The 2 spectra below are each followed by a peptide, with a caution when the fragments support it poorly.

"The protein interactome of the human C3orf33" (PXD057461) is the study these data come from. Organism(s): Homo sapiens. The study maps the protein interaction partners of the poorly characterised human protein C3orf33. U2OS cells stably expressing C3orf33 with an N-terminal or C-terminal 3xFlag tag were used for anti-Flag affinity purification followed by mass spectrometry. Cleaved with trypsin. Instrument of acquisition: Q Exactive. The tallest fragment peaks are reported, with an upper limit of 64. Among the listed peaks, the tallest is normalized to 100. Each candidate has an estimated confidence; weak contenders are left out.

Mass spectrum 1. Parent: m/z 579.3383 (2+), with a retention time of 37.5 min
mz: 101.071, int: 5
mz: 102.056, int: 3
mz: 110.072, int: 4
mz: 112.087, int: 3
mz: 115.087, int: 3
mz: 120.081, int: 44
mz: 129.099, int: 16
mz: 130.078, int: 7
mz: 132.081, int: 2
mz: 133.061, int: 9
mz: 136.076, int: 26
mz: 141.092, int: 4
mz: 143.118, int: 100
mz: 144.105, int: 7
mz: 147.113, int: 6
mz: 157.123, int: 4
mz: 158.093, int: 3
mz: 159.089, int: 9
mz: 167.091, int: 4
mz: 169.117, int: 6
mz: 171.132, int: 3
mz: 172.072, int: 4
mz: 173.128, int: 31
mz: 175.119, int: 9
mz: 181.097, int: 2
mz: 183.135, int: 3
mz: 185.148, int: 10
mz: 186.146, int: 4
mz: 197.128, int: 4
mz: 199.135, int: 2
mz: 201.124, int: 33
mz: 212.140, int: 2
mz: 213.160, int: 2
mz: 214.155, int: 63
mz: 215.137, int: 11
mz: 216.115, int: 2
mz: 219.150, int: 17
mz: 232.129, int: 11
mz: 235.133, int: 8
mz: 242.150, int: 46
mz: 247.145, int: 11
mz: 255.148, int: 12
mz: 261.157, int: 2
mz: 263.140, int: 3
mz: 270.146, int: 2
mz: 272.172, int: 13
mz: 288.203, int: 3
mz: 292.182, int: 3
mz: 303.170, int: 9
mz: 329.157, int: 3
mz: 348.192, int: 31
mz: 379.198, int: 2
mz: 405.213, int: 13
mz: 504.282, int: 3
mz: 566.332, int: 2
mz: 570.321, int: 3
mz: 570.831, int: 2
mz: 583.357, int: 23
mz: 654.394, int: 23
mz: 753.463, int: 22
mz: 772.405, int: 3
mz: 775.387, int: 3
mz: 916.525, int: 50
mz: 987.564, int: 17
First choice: (cam)-LAYVAPTIPR - 85%
Monoisotopic mass: 1156.6604 Da
Share of listed intensity explained: 55%
Peak annotations:
- a1, 143.118
- a2, 214.155
- y8, 916.525
- b2, 242.150
- Y immonium, 136.076
- y5, 583.357
- y6, 654.394
- y7, 753.463
- y9, 987.564
- b3, 405.213
- y2, 272.172
- y2-NH3, 255.148
- y1, 175.119
- internal YV, 263.140
- y1-NH3, 158.093
- R-NH3 immonium, 112.087
- y5^2, 292.182
- b4, 504.282
- y5-NH3, 566.332
- internal APT, 270.146

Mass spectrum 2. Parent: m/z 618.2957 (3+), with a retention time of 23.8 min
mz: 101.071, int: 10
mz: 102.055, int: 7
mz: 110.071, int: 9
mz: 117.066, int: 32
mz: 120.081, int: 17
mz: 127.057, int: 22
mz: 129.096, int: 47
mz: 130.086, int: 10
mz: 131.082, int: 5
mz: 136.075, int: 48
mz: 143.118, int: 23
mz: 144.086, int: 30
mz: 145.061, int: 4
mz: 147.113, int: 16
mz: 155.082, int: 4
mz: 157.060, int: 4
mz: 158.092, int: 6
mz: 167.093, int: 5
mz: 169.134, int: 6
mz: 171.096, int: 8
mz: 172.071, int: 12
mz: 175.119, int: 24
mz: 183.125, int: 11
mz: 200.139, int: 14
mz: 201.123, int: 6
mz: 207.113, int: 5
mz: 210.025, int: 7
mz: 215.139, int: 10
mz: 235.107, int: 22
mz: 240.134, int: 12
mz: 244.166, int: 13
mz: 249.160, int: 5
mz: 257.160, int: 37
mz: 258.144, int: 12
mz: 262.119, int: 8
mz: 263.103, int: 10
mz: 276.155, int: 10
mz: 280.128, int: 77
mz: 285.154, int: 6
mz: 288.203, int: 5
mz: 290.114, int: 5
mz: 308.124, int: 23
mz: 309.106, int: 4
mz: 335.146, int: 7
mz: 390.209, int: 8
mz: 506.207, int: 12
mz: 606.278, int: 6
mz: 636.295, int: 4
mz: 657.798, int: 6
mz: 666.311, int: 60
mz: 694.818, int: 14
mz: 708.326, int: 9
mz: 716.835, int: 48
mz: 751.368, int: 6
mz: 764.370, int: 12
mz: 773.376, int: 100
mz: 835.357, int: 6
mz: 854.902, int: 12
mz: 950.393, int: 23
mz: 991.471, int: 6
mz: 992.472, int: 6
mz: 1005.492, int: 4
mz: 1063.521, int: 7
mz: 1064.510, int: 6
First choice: (cam)-SYLTPVRDEESESQR - 75%
Peak annotations:
- y13^2, 773.376
- a2, 280.128
- y11^2, 666.311
- y12^2, 716.835
- Y immonium, 136.075
- a1, 117.066
- y1, 175.119
- b2, 308.124
- y13-H2O^2, 764.370
- y14^2, 854.902
- Q immonium, 101.071
- internal LT, 215.139
- y12-NH3^2, 708.326
- y3, 390.209
- E immonium, 102.055
- y1-NH3, 158.092
- y5, 606.278
- y11-NH3^2, 657.798
- b2-H2O, 290.114
- b1, 145.061